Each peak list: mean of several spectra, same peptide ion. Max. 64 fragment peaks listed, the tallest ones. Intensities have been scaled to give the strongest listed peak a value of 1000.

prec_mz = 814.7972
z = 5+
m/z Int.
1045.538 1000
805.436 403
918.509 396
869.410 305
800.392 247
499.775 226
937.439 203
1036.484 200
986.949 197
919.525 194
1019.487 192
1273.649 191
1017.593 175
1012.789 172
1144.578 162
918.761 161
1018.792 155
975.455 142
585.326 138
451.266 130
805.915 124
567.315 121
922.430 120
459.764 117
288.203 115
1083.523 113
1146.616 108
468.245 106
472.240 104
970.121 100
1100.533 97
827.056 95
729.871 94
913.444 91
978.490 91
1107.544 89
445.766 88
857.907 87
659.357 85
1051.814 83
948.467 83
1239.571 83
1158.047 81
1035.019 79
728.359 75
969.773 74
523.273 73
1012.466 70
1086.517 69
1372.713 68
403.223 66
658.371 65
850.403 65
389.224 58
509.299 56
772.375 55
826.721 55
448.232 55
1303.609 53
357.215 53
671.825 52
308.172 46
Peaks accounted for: 288.203 [y2], 451.266 [y3], 499.775 [y7^2], 671.825 [y10^2], 728.359 [y11^2], 800.392 [y13^2], 857.907 [y14^2], 922.430 [y15^2], 986.949 [y16^2], 1036.484 [y17^2], 1100.533 [y18^2], 1158.047 [y19^2], 772.375 [y19^3], 1239.571 [y20^2], 826.721 [y20^3], 850.403 [y21^3], 1303.609 [y22^2], 869.410 [y22^3], 937.439 [y24^3], 975.455 [y25^3], 448.232 [b3], 658.371 [b5], 805.436 [b6], 403.223 [b6^2], 459.764 [b7^2], 1017.593 [b8], 509.299 [b8^2], 659.357 [b11^2], 357.215 [int. KVE], 472.240 [int. DKVE], 827.056 [y20^3 13C]
Assignment: YQRPLFIVENGFGAYDKVEEDGSINDDYRIDYLR
Assignment confidence: almost certain, 99%
Lower-ranked matches: n/a
Mods: none
Elemental formula: C183H269N47O59
Theoretical neutral mass: 4068.9494 Da
Matched intensity: 46%
Taxon: Escherichia coli

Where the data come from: The biological material was derived from Escherichia coli. Spectra were acquired by HCD fragmentation.